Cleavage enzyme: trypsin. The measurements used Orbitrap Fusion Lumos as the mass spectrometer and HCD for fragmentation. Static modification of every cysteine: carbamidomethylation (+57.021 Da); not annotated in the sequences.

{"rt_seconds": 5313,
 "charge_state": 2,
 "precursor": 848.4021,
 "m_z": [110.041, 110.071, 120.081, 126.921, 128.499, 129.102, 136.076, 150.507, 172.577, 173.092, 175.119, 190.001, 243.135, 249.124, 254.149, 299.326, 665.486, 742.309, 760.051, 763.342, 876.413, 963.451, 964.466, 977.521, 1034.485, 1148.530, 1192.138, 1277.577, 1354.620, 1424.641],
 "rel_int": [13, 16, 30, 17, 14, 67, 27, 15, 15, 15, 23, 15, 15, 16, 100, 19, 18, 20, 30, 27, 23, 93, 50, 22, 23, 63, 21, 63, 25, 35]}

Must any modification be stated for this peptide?
Negative.

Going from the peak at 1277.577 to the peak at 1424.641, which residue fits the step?
Gap 147.064: phenylalanine (F), residue mass 147.068.

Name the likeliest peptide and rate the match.
#1 ATVFENASICDEIAR (99%)

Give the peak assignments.
254.149 [b3-H2O] | 963.451 [y8] | 1277.577 [y11] | 1148.530 [y10] | 1424.641 [y12] | 120.081 [imm(F)] | 763.342 [y6] | 1034.485 [y9] | 876.413 [y7] | 175.119 [y1] | 173.092 [b2]

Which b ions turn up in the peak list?
b2.

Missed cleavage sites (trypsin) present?
It has none.

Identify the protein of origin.
Transforming growth factor beta regulator 1 (Tbrg1, Q3UB74), residues 46 to 60 (other genes whose proteins hold it: 1).